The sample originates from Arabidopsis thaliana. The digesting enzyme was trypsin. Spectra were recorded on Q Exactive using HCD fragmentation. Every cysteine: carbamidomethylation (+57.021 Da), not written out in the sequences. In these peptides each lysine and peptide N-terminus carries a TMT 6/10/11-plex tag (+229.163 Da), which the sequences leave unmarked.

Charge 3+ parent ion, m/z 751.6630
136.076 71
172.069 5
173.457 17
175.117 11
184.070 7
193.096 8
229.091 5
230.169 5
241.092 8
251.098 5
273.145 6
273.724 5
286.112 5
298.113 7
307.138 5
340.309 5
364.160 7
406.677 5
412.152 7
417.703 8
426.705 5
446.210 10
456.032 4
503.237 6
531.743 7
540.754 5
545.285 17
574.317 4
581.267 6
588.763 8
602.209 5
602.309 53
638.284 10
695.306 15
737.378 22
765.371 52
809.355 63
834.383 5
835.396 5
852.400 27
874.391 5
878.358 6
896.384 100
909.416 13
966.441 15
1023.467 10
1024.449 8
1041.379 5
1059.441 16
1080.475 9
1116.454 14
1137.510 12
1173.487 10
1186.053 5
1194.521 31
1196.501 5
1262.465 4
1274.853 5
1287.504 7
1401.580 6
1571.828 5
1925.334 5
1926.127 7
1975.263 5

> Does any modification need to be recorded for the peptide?
Nope.

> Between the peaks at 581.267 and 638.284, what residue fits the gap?
Difference 57.017, in line with glycine (G) (residue mass 57.021).

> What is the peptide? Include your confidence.
SGGGGGYSGGGGGGYSGGGGGGYER (prob. 99%)

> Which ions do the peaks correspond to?
136.08 = imm. Y | 172.07 = internal-GGG | 175.12 = y1 | 229.09 = internal-GGGG | 230.17 = tag ion | 545.29 = b5 | 581.27 = y5 | 602.31 = b6 | 638.28 = y6 | 695.31 = y7 | 737.38 = a7 | 765.37 = b7 | 809.36 = y9 | 834.38 = b8-H2O | 852.40 = b8 | 878.36 = y10-H2O | 896.38 = y10 | 909.42 = b9 | 966.44 = b10 | 1023.47 = b11 | 1059.44 = y11 | 1080.48 = b12 | 1116.45 = y12 | 1137.51 = b13 | 1173.49 = y13 | 1194.52 = b14 | 1287.50 = y15 | 1401.58 = y17

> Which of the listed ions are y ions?
y1, y5, y6, y7, y9, y10, y11, y12, y13, y15 and y17.

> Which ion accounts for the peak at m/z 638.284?
The peak at m/z 638.284 comes from y6, that is, the last 6 residues (GGGYER), charge 1+.

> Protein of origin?
Glycine-rich RNA-binding protein 8 (RBG8, Q03251), residues 103 to 127.